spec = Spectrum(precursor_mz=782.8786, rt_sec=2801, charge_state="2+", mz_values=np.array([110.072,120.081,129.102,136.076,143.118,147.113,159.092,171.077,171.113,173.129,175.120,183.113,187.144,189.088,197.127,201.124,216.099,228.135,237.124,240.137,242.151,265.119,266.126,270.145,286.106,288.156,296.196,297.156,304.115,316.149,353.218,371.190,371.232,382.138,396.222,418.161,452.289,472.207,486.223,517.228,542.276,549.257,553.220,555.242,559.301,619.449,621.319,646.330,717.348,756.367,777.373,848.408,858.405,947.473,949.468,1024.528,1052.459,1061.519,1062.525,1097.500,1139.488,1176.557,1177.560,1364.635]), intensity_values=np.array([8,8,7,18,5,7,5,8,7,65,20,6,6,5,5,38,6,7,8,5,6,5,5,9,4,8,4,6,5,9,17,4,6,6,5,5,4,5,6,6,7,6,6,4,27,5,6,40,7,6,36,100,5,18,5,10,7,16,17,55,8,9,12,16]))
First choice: SLSTDNVAMSPWTR - secure, 99%
PTMs: none
Formula: C66H105N19O23S
Precursor mass error: +4.8 ppm
Explained intensity: 64%
Bond coverage: 10 of 13
Observed mass: 1563.743 Da
Residues the ladder does not order: S1-L2, P11-T13
Peak annotations:
  175.120 y(1)
  559.301 y(4)
  646.330 y(5)
  777.373 y(6)
  848.408 y(7)
  947.473 y(8)
  1061.519 y(9)
  1176.557 y(10)
  1364.635 y(12)
  201.124 b(2)
  288.156 b(3)
  717.348 b(7)
  542.276 y(4)-NH3
  183.113 b(2)-H2O
  270.145 b(3)-H2O
  371.190 b(4)-H2O
  486.223 b(5)-H2O
  173.129 a(2)
  143.118 VA-CO internal
  171.077 ST-H2O internal
  171.113 VA internal
  189.088 ST internal
  286.106 STD-H2O internal
  304.115 STD internal
  418.161 STDN internal
  159.092 immonium W
  1062.525 y(9) isotope
  1177.560 y(10) isotope

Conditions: The digesting enzyme was trypsin. Ion dissociation was performed by HCD.